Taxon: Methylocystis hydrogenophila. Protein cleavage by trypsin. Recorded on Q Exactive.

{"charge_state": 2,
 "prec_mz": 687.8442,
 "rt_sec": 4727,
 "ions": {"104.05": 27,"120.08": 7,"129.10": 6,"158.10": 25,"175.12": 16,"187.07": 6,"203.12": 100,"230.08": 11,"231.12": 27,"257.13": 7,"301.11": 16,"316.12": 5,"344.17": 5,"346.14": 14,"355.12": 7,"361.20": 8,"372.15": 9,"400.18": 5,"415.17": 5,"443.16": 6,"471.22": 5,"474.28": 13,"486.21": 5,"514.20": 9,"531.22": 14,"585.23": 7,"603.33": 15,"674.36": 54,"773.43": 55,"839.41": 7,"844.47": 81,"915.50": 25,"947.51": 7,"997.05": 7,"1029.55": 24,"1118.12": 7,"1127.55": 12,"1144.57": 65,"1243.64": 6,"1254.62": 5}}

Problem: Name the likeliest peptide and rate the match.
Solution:
1) MVDNAAVAELWR: almost certain

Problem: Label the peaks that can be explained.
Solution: 175.12: y1 | 361.20: y2 | 474.28: y3 | 603.33: y4 | 674.36: y5 | 773.43: y6 | 844.47: y7 | 915.50: y8 | 1029.55: y9 | 1144.57: y10 | 1243.64: y11 | 231.12: b2 | 346.14: b3 | 531.22: b5 | 344.17: y2-NH3 | 1127.55: y10-NH3 | 443.16: b4-NH3 | 514.20: b5-NH3 | 585.23: b6-NH3 | 203.12: a2 | 230.08: internal DN | 301.11: internal DNA | 372.15: internal DNAA | 400.18: internal VDNA | 104.05: immonium M

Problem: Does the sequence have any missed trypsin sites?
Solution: No missed sites.

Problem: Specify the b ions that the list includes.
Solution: b2, b3 and b5.

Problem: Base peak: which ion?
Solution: mz=203.12; ion=a2; description=the first 2 residues (MV), charge 1+, minus CO